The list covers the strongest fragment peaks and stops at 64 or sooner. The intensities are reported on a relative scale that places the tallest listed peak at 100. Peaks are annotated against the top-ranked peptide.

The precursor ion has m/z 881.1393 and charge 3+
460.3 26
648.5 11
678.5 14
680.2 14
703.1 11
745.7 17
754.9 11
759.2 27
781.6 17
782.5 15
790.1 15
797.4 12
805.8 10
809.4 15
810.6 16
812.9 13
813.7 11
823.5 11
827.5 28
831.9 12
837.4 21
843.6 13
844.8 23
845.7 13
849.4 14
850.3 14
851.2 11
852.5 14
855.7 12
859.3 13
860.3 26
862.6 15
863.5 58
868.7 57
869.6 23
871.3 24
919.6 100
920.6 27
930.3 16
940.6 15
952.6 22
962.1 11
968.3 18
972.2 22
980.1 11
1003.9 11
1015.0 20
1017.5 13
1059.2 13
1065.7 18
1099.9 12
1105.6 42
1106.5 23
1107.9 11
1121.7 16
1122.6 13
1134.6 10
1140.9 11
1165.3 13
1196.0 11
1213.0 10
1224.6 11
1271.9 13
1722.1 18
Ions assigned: 460.3 -> y8^2+ | 703.1 -> b15-18^2+ | 919.6 -> y8 | 920.6 -> y8 isotope | 930.3 -> y18^2+ | 952.6 -> b10 | 1015.0 -> y20^2+ | 1065.7 -> b11 | 1105.6 -> y10 | 1106.5 -> y10 isotope | 1722.1 -> b18
Possible peptides:
1. LAQIGEAVGIIAAQSIGEPGTQLTM[+15.9949]R selected as M+1 | leaning, 65%
2. LAQIGEAVGIIAAQSIGEP[+15.9949]GTQLTMR selected as M+1 | doubtful, 15%
Too few site-determining ions to place the modification firmly.
Observed mass: 2640.396 Da (M+1 peak)

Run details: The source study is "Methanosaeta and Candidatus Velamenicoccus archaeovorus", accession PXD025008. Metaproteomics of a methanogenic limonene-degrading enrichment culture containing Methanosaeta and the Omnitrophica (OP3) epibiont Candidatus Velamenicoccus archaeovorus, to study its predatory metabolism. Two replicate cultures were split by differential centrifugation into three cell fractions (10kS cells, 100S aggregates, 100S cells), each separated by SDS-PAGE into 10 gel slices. Sample details: run type: fraction series; organism: Methanosaeta and Candidatus Velamenicoccus archaeovorus (enrichment culture); material: cells; medium: methanogenic medium with limonene as carbon source; fraction: gel slice 02. Digest: trypsin. Setup: LTQ Orbitrap Velos, CID. Fragment masses are of low resolution, good to about 0.5 m/z.